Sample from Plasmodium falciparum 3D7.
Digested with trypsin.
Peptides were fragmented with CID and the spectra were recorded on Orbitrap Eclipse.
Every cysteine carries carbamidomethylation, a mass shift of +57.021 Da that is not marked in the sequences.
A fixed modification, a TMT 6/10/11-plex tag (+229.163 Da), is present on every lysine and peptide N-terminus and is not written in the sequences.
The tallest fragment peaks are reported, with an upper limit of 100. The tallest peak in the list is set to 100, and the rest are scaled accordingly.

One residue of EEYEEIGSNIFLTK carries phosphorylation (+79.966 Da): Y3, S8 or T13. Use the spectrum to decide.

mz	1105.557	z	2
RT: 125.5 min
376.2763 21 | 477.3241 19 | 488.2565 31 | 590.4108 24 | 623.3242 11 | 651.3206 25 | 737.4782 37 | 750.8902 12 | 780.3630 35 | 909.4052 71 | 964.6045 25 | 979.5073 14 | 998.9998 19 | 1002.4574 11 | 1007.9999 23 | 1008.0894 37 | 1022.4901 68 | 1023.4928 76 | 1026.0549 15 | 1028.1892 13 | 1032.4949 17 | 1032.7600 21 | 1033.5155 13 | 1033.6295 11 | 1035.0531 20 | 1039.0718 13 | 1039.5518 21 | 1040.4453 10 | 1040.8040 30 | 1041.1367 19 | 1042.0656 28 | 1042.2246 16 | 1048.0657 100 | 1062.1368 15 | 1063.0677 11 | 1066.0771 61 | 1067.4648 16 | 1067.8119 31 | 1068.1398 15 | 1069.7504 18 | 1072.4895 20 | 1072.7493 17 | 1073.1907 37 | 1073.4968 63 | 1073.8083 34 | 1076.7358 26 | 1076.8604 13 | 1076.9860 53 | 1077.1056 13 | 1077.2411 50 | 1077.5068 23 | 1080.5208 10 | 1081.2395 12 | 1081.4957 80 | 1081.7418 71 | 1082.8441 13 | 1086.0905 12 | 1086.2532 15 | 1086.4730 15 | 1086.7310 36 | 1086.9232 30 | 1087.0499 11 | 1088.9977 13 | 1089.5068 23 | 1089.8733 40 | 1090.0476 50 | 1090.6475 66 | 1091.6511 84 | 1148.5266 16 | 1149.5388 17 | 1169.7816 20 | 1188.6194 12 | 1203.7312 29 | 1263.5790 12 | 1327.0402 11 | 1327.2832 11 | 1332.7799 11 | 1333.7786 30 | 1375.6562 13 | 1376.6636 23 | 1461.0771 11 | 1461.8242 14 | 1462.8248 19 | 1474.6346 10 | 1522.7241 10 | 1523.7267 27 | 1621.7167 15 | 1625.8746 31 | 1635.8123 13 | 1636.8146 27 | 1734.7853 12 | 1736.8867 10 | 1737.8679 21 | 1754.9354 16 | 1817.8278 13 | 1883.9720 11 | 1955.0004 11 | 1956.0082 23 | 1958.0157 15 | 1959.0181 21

Evidence: b4 at 780.3630, b5 at 909.4052 and b6 at 1022.4901. Fits S8. Does not fit Y3. Ion evidence (y3 at 590.4108, y4 at 737.4782 and y6 at 964.6045) fits S8, not T13. The answer is S8, corresponding to EEYEEIGS(ph)NIFLTK.

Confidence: 99%
What each peak is: 1091.6511 y8-98 isotope | 1023.4928 b6 isotope | 909.4052 b5 | 1022.4901 b6 | 1090.6475 y8-98 | 737.4782 y4 | 780.3630 b4 | 488.2565 b2 | 1203.7312 y9-98 | 651.3206 b3 | 964.6045 y6 | 590.4108 y3 | 376.2763 y1 | 1462.8248 y11-98 isotope | 477.3241 y2 | 1149.5388 b8-98 isotope | 1148.5266 b8-98 | 1461.8242 y11-98 | 1817.8278 b13-17 | 1375.6562 b10-98 | 1635.8123 b12-98 | 1188.6194 y8 | 1332.7799 y10-98 | 1033.6295 y7-98 | 623.3242 a3 | 1522.7241 b11-98